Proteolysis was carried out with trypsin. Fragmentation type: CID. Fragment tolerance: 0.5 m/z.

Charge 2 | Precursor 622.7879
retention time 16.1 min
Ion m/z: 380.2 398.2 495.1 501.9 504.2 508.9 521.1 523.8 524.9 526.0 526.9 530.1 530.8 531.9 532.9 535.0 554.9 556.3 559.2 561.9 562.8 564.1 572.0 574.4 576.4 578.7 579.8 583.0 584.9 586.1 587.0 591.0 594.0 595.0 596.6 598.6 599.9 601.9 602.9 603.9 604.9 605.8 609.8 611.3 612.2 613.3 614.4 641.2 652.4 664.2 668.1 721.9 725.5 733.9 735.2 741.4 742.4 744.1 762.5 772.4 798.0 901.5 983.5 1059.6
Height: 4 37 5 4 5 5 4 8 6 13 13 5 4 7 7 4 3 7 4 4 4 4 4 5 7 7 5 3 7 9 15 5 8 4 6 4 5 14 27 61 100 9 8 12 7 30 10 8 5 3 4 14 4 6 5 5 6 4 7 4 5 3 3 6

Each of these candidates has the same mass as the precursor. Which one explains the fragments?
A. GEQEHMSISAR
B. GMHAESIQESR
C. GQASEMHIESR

C - GQASEMHIESR. For the b and y ions, the match counts are 4 for A, 4 for B and 11 for C.

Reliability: 99%
Explained peaks: 504.2: y4 | 613.3: prec-H2O++ | 741.4: b7 | 772.4: y6 | 901.5: y7 | 983.5: b9 | 1059.6: y9